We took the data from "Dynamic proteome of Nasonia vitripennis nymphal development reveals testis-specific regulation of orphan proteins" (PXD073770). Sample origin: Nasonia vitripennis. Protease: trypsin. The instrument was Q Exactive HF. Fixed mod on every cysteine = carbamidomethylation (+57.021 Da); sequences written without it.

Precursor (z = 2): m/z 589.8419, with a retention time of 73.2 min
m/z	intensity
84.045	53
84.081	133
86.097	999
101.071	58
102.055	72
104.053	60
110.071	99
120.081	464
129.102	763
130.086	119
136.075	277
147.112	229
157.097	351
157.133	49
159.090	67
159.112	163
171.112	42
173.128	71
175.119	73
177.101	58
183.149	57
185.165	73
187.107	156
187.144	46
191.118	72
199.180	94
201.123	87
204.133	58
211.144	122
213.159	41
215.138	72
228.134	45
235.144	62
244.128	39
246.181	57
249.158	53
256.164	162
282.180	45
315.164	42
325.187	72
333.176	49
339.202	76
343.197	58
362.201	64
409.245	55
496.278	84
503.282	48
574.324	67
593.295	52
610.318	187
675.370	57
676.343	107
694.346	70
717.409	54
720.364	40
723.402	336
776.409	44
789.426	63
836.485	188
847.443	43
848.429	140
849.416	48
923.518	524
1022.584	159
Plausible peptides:
* GVVSLLNSYVK	99%
Formula: C54H91N13O16 | Precursor error: -1.2 ppm | Explained intensity: 66% | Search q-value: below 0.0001 | Measured neutral mass: 1177.669 Da | Residues whose order the peaks leave open: G1-V2
Peak annotations:
imm K-NH3 84.081
imm L/I 86.097
a2+ 129.102
y1-NH3+ 130.086
imm Y 136.075
y1+ 147.112
b2+ 157.097
VS-CO internal 159.112
SL-CO internal 173.128
VS internal 187.107
SL internal 201.123
LN internal 228.134
y2+ 246.181
b3+ 256.164
LNS internal 315.164
b4-H2O+ 325.187
b4+ 343.197
y6++ 362.201
y3+ 409.245
y4+ 496.278
y9-NH3++ 503.282
y5-NH3+ 593.295
y5+ 610.318
y6+ 723.402
y7+ 836.485
y8+ 923.518
y9+ 1022.584